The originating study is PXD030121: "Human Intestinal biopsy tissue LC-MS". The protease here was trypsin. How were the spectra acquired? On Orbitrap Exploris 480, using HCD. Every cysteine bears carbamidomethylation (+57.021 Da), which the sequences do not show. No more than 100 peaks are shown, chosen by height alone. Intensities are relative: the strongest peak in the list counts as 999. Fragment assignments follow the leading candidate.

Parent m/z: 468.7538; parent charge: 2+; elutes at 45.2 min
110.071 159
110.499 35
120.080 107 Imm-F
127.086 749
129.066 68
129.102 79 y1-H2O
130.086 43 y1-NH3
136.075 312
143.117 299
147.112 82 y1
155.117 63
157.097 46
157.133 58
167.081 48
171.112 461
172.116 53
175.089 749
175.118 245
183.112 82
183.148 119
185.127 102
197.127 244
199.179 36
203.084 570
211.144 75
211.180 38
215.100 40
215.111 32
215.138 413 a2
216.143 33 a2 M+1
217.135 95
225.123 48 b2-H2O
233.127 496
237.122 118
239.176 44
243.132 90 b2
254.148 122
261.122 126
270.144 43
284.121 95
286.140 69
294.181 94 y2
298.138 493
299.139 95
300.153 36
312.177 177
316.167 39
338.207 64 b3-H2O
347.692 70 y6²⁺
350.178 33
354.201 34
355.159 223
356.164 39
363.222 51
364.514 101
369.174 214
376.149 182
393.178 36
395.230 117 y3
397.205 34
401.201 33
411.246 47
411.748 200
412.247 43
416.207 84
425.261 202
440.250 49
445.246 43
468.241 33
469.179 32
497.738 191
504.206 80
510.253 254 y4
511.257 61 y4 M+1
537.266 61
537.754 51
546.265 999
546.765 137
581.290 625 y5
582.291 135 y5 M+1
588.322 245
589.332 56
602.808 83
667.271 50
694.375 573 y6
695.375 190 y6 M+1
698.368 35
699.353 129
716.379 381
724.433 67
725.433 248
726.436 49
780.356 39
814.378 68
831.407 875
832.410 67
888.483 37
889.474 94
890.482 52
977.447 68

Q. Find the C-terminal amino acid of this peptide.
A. K, lysine.

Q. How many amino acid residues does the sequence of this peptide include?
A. 8 amino acid residues.

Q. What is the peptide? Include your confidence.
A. EILADTFK
Probability: 99%

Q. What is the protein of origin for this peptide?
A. N(G),N(G)-dimethylarginine dimethylaminohydrolase 1 (DDAH1, O94760), residues 152 to 159.

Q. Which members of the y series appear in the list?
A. y1, y2, y3, y4, y5 and y6.

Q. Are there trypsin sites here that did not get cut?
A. Zero missed sites.